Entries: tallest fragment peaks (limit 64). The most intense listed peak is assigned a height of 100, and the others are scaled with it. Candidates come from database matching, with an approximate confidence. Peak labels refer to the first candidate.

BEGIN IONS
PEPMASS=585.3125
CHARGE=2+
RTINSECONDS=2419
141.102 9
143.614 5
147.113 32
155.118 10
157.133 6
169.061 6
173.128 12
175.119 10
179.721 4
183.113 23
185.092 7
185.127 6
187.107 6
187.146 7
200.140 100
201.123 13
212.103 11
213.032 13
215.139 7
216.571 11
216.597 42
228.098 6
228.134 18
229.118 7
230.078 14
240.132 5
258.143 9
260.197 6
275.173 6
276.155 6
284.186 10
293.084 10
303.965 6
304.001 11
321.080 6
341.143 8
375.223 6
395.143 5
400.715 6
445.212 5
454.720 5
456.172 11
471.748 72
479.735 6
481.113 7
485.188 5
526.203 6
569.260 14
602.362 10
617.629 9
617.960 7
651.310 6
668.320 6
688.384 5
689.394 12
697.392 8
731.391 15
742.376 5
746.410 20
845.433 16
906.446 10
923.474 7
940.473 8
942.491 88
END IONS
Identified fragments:
* 200.140 = a2
* 942.491 = y8
* 471.748 = y8^2
* 147.113 = y1
* 228.134 = b2
* 845.433 = y7
* 731.391 = y6
* 569.260 = int(PNEDI)
* 201.123 = int(DI-CO)
* 212.103 = int(PN)
* 456.172 = int(PNED)
* 258.143 = y2-NH3
* 341.143 = int(PNE)
* 229.118 = int(DI)
* 668.320 = int(PNEDIV)
* 275.173 = y2
Best candidate: NLPNEDIVQK
Reliability: high, 99%
Modified residues: none
Formula: C50H84N14O18
Calculated mass: 1168.6088 Da
Precursor mass error: +1.4 ppm
Intensity explained: 50%
From protein: Protein SON (SON, F1MYN8)
Organism: Bos taurus
Precursor neutral mass: 1168.610 Da
Apparently also in the isolation window: FDC[Carbamidomethyl]GSGTGVLR [z=2] - y1 175.119, y6 602.362, y7 689.394, y8 746.410, y9 906.446

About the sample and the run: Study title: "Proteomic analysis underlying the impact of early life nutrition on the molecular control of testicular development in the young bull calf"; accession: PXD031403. Species: Bos taurus. Experimental condition: material: testes parenchyma. Enzyme: trypsin. Acquired on Q Exactive with HCD.